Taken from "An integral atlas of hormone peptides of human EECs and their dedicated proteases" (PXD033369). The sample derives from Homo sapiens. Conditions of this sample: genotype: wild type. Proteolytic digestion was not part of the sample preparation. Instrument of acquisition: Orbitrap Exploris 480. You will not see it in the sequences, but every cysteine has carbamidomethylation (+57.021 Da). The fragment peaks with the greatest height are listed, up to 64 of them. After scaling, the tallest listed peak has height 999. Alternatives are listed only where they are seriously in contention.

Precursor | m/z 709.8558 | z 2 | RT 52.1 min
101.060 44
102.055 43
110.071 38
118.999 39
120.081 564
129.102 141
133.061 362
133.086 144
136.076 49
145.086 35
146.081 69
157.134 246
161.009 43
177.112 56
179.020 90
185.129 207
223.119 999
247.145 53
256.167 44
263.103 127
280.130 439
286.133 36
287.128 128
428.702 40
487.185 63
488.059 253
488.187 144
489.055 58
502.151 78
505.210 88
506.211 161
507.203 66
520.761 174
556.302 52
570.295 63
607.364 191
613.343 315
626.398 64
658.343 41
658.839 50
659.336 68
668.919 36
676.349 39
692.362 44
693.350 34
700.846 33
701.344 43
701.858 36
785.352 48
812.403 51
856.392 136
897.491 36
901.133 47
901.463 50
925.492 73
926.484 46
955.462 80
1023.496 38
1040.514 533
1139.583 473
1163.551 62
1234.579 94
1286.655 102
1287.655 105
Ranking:
1) ALAGNDRNIDVFN, 99%
Monoisotopic mass: 1417.6950 Da | Precursor error: +1.4 ppm | Bonds covered: 7 of 12 | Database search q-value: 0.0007 | Measured neutral mass: 1417.697 Da | Stretches of unproven order: A1-L2, G4-N8
Matched peaks: F immonium (120.081), b10+ (1040.514), b11+ (1139.583), y2+ (280.130), y1+ (133.061), a2+ (157.134), b2+ (185.129), b10++ (520.761), y2-NH3+ (263.103), b12+ isotope (1287.655), b12+ (1286.655), y11+ (1234.579), b9+ (925.492), b11++ (570.295), y10+ (1163.551), int VF (247.145), b8+ (812.403), b3+ (256.167), prec-NH3++ (701.344), b10-NH3+ (1023.496), a9+ (897.491), prec-H2O++ (700.846)